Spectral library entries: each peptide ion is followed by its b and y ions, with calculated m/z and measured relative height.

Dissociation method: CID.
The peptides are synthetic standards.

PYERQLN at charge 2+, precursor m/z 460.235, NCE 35
-----
133.061 (I=6) y1
246.145 (I=5) y2
261.123 (I=32) b2
273.637 (I=2) b4 2+
337.666 (I=13) b5 2+
374.203 (I=3) y3
390.166 (I=14) b3
394.208 (I=99) b6 2+
411.709 (I=4) y6 2+
530.305 (I=25) y4
546.267 (I=6) b4
659.347 (I=100) y5
674.326 (I=14) b5
787.410 (I=47) b6
822.410 (I=35) y6
-----

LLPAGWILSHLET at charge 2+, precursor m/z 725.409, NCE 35
-----
227.175 (I=4) b2
499.251 (I=2) y4
586.283 (I=7) y5
612.325 (I=41) y11 2+
638.366 (I=12) b6
665.880 (I=100) b12 2+
699.367 (I=6) y6
751.450 (I=9) b7
812.451 (I=7) y7
864.534 (I=11) b8
951.566 (I=5) b9
998.531 (I=3) y8
1055.552 (I=7) y9
1088.625 (I=11) b10
1126.589 (I=1) y10
1201.709 (I=16) b11
1223.642 (I=19) y11
1330.752 (I=3) b12
-----

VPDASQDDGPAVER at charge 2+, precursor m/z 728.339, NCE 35
-----
304.162 (I=9) y2
312.155 (I=4) b3
383.193 (I=5) b4
403.230 (I=5) y3
470.225 (I=2) b5
474.267 (I=2) y4
537.247 (I=2) y10 2+
571.320 (I=10) y5
572.765 (I=3) y11 2+
598.283 (I=5) b6
628.341 (I=63) y6
630.279 (I=2) y12 2+
678.805 (I=100) y13 2+
713.310 (I=12) b7
743.368 (I=18) y7
828.337 (I=31) b8
858.395 (I=21) y8
885.358 (I=3) b9
986.454 (I=18) y9
1053.448 (I=5) b11
1073.486 (I=23) y10
1144.523 (I=13) y11
1152.517 (I=5) b12
1259.550 (I=11) y12
1281.559 (I=2) b13
-----

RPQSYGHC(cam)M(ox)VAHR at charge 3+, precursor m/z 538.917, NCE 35
-----
175.119 (I=47) y1
254.161 (I=7) b2
312.178 (I=23) y2
382.220 (I=5) b3
383.215 (I=65) y3
395.178 (I=63) y6 2+
413.701 (I=81) b7 2+
463.708 (I=12) y7 2+
469.252 (I=5) b4
482.283 (I=63) y4
492.219 (I=9) y8 2+
493.717 (I=95) b8 2+
567.234 (I=26) b9 2+
616.769 (I=30) b10 2+
617.266 (I=28) y10 2+
629.319 (I=40) y5
632.315 (I=28) b5
652.287 (I=63) b11 2+
681.296 (I=5) y11 2+
689.337 (I=74) b6
720.817 (I=98) b12 2+
729.822 (I=72) y12 2+
789.349 (I=67) y6
826.395 (I=100) b7
1303.567 (I=5) b11
-----

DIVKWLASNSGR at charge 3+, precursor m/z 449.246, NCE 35
-----
229.118 (I=18) b2
232.140 (I=1) y2
260.627 (I=8) y5 2+
296.146 (I=3) y6 2+
319.172 (I=4) y3
328.187 (I=3) b3
378.226 (I=5) b6 2+
413.745 (I=17) b7 2+
433.215 (I=7) y4
457.261 (I=1) b8 2+
509.775 (I=11) y9 2+
520.247 (I=14) y5
557.798 (I=2) b10 2+
559.309 (I=100) y10 2+
586.309 (I=1) b11 2+
591.284 (I=4) y6
615.851 (I=1) y11 2+
755.445 (I=3) b6
826.482 (I=5) b7
-----

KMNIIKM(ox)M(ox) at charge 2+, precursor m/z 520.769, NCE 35
-----
166.053 (I=9) y1
260.143 (I=17) b2
313.089 (I=46) y2
364.728 (I=2) b6 2+
374.186 (I=11) b3
438.246 (I=8) b7 2+
441.184 (I=69) y3
456.721 (I=54) y7 2+
487.270 (I=45) b4
554.268 (I=85) y4
600.354 (I=49) b5
667.352 (I=23) y5
728.449 (I=60) b6
781.395 (I=82) y6
875.484 (I=11) b7
912.435 (I=100) y7
-----

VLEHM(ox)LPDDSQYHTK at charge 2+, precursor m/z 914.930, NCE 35
-----
385.219 (I=6) y3
479.261 (I=7) b4
548.283 (I=4) y4
602.286 (I=1) y10 2+
626.297 (I=19) b5
641.293 (I=3) b11 2+
675.803 (I=23) y11 2+
676.341 (I=11) y5
722.824 (I=3) b12 2+
739.381 (I=50) b6
744.333 (I=43) y12 2+
763.373 (I=38) y6
791.354 (I=20) b13 2+
808.854 (I=12) y13 2+
836.433 (I=2) b7
841.878 (I=23) b14 2+
865.396 (I=11) y14 2+
878.400 (I=25) y7
951.460 (I=16) b8
993.427 (I=3) y8
1066.487 (I=31) b9
1090.480 (I=100) y9
1153.519 (I=5) b10
1203.564 (I=33) y10
1281.578 (I=5) b11
1350.599 (I=15) y11
1444.641 (I=11) b12
1581.700 (I=4) b13
-----

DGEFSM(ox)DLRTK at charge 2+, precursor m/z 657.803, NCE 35
-----
248.160 (I=3) y2
302.098 (I=6) b3
404.262 (I=7) y3
433.724 (I=2) y7 2+
449.167 (I=3) b4
507.258 (I=25) y8 2+
517.346 (I=23) y4
534.227 (I=4) b9 2+
536.199 (I=3) b5
571.779 (I=6) y9 2+
584.751 (I=4) b10 2+
600.290 (I=100) y10 2+
632.373 (I=8) y5
683.234 (I=2) b6
779.408 (I=6) y6
798.261 (I=7) b7
866.440 (I=15) y7
911.345 (I=2) b8
1013.508 (I=5) y8
1067.446 (I=5) b9
1168.494 (I=3) b10
-----

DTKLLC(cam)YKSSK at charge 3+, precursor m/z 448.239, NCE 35
-----
147.113 (I=4) y1
217.082 (I=8) b2
225.140 (I=8) y4 2+
321.177 (I=12) y3
386.687 (I=16) y6 2+
458.261 (I=8) b4
499.771 (I=84) y8 2+
555.287 (I=16) b9 2+
563.818 (I=100) y9 2+
571.345 (I=12) b5
598.803 (I=8) b10 2+
612.335 (I=20) y5
614.342 (I=12) y10 2+
772.366 (I=16) y6
-----

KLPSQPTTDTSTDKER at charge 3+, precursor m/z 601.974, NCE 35
-----
242.186 (I=3) b2
418.709 (I=5) y7 2+
432.257 (I=2) y3
547.283 (I=1) y4
625.797 (I=5) y11 2+
648.331 (I=2) y5
689.826 (I=1) y12 2+
733.342 (I=4) y13 2+
735.363 (I=2) y6
781.868 (I=100) y14 2+
815.402 (I=1) b15 2+
836.411 (I=2) y7
838.410 (I=16) y15 2+
968.505 (I=2) b9
1250.586 (I=3) y11
-----

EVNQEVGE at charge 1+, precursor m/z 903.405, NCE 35
-----
471.220 (I=16) b4
561.251 (I=3) y5
600.262 (I=37) b5
675.294 (I=11) y6
699.331 (I=100) b6
756.352 (I=19) b7
774.363 (I=3) y7
-----

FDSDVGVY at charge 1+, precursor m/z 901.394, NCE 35
-----
350.135 (I=2) b3
437.239 (I=2) y4
465.162 (I=4) b4
564.230 (I=19) b5
621.251 (I=10) b6
639.298 (I=2) y6
720.320 (I=100) b7
-----

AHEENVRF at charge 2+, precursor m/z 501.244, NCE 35
-----
166.086 (I=2) y1
209.103 (I=53) b2
322.187 (I=6) y2
338.146 (I=15) b3
418.704 (I=24) b7 2+
421.256 (I=3) y3
465.725 (I=56) y7 2+
467.188 (I=5) b4
535.299 (I=7) y4
581.231 (I=1) b5
664.341 (I=29) y5
680.300 (I=4) b6
793.384 (I=100) y6
-----

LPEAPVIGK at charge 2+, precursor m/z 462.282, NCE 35
-----
204.134 (I=2) y2
211.144 (I=4) b2
317.218 (I=1) y3
340.187 (I=2) b3
405.740 (I=100) y8 2+
411.224 (I=2) b4
513.340 (I=4) y5
584.377 (I=5) y6
713.419 (I=14) y7
720.429 (I=1) b7
810.472 (I=4) y8
-----